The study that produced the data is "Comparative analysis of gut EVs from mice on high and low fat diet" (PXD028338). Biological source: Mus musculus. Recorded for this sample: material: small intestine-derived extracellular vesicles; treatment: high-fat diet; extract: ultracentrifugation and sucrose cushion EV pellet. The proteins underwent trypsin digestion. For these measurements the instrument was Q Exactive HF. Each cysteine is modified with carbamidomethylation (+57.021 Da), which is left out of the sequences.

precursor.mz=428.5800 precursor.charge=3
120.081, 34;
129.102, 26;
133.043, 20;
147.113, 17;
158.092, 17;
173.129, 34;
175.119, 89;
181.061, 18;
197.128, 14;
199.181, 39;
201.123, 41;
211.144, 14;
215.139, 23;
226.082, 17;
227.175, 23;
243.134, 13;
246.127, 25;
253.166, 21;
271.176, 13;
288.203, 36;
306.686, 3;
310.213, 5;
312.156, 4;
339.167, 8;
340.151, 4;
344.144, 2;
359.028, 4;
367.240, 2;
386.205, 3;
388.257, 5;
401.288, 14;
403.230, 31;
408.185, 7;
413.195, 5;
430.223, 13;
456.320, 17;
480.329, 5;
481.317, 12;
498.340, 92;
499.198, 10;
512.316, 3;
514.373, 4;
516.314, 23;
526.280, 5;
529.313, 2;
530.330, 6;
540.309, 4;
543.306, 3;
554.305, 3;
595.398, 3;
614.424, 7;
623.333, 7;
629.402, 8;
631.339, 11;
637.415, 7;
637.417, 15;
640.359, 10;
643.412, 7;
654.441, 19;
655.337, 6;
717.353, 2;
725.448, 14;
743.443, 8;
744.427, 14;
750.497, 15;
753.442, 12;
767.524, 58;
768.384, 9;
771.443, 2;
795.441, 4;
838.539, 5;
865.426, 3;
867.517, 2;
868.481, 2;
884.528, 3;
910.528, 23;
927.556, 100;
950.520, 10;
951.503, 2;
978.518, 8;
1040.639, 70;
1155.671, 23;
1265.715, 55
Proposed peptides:
  QDLCLRPLIR (confidence 0.99)
Error: +0.2 ppm | Matched intensity: 55% | Neutral mass: 1282.718 Da
Peak labels:
- y1+, 175.119
- y2+, 288.203
- y3+, 401.288
- y4+, 498.340
- y5+, 654.441
- y6+, 767.524
- y7+, 927.556
- y8+, 1040.639
- y9+, 1155.671
- y1-NH3+, 158.092
- y2-NH3+, 271.176
- y4-H2O+, 480.329
- y4-NH3+, 481.317
- y5-NH3+, 637.415
- y6-NH3+, 750.497
- y7-NH3+, 910.528
- b2-H2O+, 226.082
- b3-H2O+, 339.167
- b3-NH3+, 340.151
- b4-H2O+, 499.198
- b6-H2O+, 768.384
- b8-H2O+, 978.518
- internal LI-CO, 199.181
- internal PL, 211.144
- internal LI, 227.175
- internal CLR, 430.223
- internal LCLR, 543.306
- immonium C(cam), 133.043